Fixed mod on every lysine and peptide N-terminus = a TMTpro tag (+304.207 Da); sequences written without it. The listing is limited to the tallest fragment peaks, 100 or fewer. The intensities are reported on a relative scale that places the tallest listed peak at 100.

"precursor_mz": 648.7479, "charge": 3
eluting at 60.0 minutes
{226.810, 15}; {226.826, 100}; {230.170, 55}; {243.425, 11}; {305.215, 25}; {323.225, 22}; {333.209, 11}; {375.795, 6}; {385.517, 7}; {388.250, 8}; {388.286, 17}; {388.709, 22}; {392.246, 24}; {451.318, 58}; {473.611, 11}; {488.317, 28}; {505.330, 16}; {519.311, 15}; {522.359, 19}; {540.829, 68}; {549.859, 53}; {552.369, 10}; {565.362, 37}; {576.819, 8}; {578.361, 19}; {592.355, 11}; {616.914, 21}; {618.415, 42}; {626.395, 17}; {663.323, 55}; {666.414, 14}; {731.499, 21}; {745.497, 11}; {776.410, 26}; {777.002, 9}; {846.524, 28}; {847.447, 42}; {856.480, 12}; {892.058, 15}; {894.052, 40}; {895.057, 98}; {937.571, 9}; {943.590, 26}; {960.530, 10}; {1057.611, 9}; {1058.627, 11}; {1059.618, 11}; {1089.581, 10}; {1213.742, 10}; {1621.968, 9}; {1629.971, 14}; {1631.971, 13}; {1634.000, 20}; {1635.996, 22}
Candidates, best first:
#1 SILIDKNTK (near certain, 99%)
Chemical formula: C69[13C]21H157N15[15N]6O24 | Theoretical neutral mass: 1943.2237 Da | Share of listed intensity explained: 24% | Cleavages seen: 8 of 8 | Residues whose order the peaks leave open: none
Assignments: 451.32: y1, 549.86: y4^2, 618.42: b3, 846.52: b5, 305.22: tag ion, 392.25: b1, 731.50: b4, 505.33: b2, 666.41: y3, 552.37: y2, 1213.74: y5, 777.00: y8^2
Likely co-fragmented peptide: GGEDLALEYQNK/3 at m/z 649.02, with 565.36: y2, 663.32: b4, 776.41: b5, 847.45: b6, 856.48: y4, 960.53: b7, 1089.58: b8

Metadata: Proteolysis: trypsin. Data were collected on Orbitrap Fusion Lumos.